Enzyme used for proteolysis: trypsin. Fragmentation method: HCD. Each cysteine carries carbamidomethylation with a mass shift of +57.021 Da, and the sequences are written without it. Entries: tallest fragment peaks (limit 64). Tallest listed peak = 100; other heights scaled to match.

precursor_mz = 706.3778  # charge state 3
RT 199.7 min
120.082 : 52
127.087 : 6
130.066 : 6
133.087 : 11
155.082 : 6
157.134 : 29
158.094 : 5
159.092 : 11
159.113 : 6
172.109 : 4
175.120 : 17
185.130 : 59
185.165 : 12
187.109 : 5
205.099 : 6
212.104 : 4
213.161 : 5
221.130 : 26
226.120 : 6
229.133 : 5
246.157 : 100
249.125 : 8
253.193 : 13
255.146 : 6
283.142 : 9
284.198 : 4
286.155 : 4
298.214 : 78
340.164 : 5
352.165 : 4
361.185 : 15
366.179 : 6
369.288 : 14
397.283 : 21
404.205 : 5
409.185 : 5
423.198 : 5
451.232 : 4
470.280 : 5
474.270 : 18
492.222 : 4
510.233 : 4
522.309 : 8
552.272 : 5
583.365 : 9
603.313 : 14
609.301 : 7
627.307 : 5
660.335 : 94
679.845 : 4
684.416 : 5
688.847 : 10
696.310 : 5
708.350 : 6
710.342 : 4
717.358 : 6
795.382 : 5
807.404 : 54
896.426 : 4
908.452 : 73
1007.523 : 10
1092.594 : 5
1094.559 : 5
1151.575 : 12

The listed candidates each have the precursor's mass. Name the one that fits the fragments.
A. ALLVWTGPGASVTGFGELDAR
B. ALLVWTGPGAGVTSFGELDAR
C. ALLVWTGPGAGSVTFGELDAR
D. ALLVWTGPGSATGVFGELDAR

It's C: ALLVWTGPGAGSVTFGELDAR. How many b and y ions match? 16 for A, 17 for B, 19 for C and 15 for D.

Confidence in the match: 99%
Ion assignments: 246.16 = y2+ | 660.34 = y6+ | 298.21 = b3+ | 908.45 = y8+ | 185.13 = b2+ | 807.40 = y7+ | 120.08 = Imm-F | 157.13 = a2+ | 221.13 = internal-TF-CO | 397.28 = b4+ | 474.27 = y4+ | 175.12 = y1+ | 361.19 = y3+ | 603.31 = y5+ | 369.29 = a4+ | 1151.58 = y11+ | 185.17 = internal-LV-CO | 159.09 = Imm-W | 688.85 = y14++ | 1007.52 = y9+ | 583.37 = b5+ | 283.14 = internal-GPGA | 249.13 = internal-TF | 159.11 = internal-SV-CO | 155.08 = internal-GP | 226.12 = internal-PGA | 717.36 = y15++ | 205.10 = internal-FG | 708.35 = y15-H2O++ | 127.09 = internal-GP-CO | 187.11 = internal-SV | 684.42 = b6+ | 213.16 = internal-LV | 1092.59 = b12-H2O+ | 1094.56 = y10+ | 229.13 = y2-NH3+ | 404.21 = y7++ | 158.09 = y1-NH3+ | 212.10 = internal-GPG | 286.16 = internal-VW | 679.85 = y14-H2O++